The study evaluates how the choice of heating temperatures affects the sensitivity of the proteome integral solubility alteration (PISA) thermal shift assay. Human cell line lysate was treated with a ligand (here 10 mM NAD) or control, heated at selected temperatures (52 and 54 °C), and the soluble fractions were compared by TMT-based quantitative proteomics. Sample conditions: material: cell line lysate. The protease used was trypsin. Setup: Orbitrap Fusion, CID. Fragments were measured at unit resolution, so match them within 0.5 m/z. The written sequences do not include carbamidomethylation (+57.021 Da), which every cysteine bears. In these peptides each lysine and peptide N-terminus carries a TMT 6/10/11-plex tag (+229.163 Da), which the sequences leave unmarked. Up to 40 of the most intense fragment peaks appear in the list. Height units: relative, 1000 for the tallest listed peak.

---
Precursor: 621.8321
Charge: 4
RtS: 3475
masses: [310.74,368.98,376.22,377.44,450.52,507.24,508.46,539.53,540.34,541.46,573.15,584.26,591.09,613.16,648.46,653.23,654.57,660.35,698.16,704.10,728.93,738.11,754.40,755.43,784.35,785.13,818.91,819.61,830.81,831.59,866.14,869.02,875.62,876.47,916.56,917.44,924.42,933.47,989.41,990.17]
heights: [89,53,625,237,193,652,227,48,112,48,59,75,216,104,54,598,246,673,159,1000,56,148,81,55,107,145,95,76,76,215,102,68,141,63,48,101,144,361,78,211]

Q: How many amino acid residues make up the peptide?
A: A total of 18 residues.

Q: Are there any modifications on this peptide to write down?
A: No modifications to list.

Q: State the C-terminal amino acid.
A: That is lysine (K).

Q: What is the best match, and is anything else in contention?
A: PGGVLTYCNLTSWGELMK [firm]

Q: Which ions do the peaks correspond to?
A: 310.74 y3++, 376.22 y1, 507.24 y2, 540.34 b4 or y7++, 653.23 b10++ or b5, 704.10 y10++, 738.11 b12-H2O++, 754.40 b6, 784.35 y11++, 830.81 b13-H2O++, 866.14 y12++, 916.56 y13++, 917.44 b7, 924.42 b15-H2O++ or b15-NH3++, 989.41 b16++